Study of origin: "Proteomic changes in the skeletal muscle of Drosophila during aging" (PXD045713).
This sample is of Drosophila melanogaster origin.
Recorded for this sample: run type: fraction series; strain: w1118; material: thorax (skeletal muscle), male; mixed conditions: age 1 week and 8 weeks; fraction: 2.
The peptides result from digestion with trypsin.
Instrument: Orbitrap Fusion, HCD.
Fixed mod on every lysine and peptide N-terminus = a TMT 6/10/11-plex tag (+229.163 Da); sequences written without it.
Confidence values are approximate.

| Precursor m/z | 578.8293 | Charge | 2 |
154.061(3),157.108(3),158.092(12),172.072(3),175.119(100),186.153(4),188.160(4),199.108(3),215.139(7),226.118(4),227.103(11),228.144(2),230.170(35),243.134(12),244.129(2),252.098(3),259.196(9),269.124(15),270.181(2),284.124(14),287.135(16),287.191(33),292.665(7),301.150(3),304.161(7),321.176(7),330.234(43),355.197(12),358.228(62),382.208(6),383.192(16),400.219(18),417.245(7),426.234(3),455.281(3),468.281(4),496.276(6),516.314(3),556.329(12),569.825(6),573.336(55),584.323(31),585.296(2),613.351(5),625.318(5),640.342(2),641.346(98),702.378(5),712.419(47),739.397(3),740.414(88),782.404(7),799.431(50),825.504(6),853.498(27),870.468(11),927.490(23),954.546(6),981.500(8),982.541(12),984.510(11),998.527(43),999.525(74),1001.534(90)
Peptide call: GAPEGVLER
Posterior probability: 0.99
Lower-ranked matches: nothing close
Modifications: only the fixed ones
Elemental formula: C47[13C]4H86N13[15N]O16
Calculated monoisotopic mass: 1155.6451 Da
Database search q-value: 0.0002
Peak identities: 175.119 (y1+ +R), 304.161 (y2+ +E), 417.245 (y3+ +L), 516.314 (y4+ +V), 573.336 (y5+ +G), 702.378 (y6+ +E), 799.431 (y7+ +P), 400.219 (y7++), 870.468 (y8+ +A), 287.191 (b1+ +G), 358.228 (b2+ +A), 455.281 (b3+ +P), 584.323 (b4+ +E), 641.346 (b5+ +G), 740.414 (b6+ +V), 853.498 (b7+ +L), 982.541 (b8+ +E), 157.108 (y1-H2O+), 158.092 (y1-NH3+), 287.135 (y2-NH3+), 782.404 (y7-NH3+), 259.196 (a1+), 330.234 (a2+), 556.329 (a4+), 613.351 (a5+), 712.419 (a6+), 825.504 (a7+), 954.546 (a8+), 569.825 (precursor-H2O++), 199.108 (int. PE-CO), 215.139 (int. LE-CO), 227.103 (int. PE), 243.134 (int. LE), 270.181 (int. GVL), 284.124 (int. PEG), 383.192 (int. PEGV), 496.276 (int. PEGVL), 625.318 (int. PEGVLE), 230.170 (cleaved tag)